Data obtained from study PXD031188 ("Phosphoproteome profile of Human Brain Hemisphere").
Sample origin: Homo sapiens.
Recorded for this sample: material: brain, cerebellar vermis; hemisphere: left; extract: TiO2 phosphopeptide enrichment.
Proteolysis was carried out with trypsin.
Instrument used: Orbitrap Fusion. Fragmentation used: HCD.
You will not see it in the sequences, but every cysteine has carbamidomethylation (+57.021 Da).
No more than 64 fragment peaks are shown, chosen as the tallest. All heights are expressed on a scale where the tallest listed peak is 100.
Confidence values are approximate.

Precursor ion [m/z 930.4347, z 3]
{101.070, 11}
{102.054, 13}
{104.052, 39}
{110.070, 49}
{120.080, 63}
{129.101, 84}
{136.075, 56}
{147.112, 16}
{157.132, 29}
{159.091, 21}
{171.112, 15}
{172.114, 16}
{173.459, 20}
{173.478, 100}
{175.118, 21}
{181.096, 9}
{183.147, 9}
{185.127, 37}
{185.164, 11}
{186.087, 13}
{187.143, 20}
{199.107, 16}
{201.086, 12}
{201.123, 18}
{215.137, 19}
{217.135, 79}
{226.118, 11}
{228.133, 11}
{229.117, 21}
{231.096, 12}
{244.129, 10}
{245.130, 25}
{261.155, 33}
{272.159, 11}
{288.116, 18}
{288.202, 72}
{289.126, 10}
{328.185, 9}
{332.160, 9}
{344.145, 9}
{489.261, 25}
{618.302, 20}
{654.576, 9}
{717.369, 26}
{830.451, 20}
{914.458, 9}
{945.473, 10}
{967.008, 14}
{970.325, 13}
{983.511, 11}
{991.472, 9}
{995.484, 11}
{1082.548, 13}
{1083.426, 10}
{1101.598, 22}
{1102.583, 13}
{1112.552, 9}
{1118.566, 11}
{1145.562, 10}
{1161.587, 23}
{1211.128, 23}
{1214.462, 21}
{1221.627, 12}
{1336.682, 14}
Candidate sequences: {"MLSSCCKMTDIMTEGITIVEDINK": "90%"}
Modified residues: only the fixed ones; Chemical formula: C114H197N29O41S5; Calculated mass: 2788.2825 Da; Intensity explained: 34%; Bonds covered: 10 of 23; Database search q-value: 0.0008; Species: Homo sapiens; Measured neutral mass: 2788.282 Da; Residues whose order the peaks leave open: M1-L2, S4-D10, I11-E14, G15-T17, D21-I22
Peak assignments:
{101.070, 11} [?]
{102.054, 13} [immonium E]
{104.052, 39} [immonium M]
{110.070, 49} [?]
{120.080, 63} [?]
{129.101, 84} [y(1)-18]
{136.075, 56} [?]
{147.112, 16} [y(1)]
{157.132, 29} [?]
{159.091, 21} [?]
{171.112, 15} [?]
{172.114, 16} [?]
{173.459, 20} [?]
{173.478, 100} [?]
{175.118, 21} [?]
{181.096, 9} [?]
{183.147, 9} [?]
{185.127, 37} [?]
{185.164, 11} [?]
{186.087, 13} [?]
{187.143, 20} [?]
{199.107, 16} [?]
{201.086, 12} [?]
{201.123, 18} [?]
{215.137, 19} [?]
{217.135, 79} [a(2)]
{226.118, 11} [?]
{228.133, 11} [?]
{229.117, 21} [?]
{231.096, 12} [?]
{244.129, 10} [y(2)-17]
{245.130, 25} [b(2)]
{261.155, 33} [y(2)]
{272.159, 11} [int. GIT]
{288.116, 18} [int. TEG]
{288.202, 72} [?]
{289.126, 10} [?]
{328.185, 9} [?]
{332.160, 9} [b(3)]
{344.145, 9} [?]
{489.261, 25} [y(4)]
{618.302, 20} [y(5)]
{654.576, 9} [?]
{717.369, 26} [y(6)]
{830.451, 20} [y(7)]
{914.458, 9} [y(8)-17]
{945.473, 10} [?]
{967.008, 14} [?]
{970.325, 13} [?]
{983.511, 11} [?]
{991.472, 9} [?]
{995.484, 11} [?]
{1082.548, 13} [?]
{1083.426, 10} [?]
{1101.598, 22} [y(10)]
{1102.583, 13} [?]
{1112.552, 9} [?]
{1118.566, 11} [?]
{1145.562, 10} [?]
{1161.587, 23} [?]
{1211.128, 23} [?]
{1214.462, 21} [b(10)]
{1221.627, 12} [?]
{1336.682, 14} [?]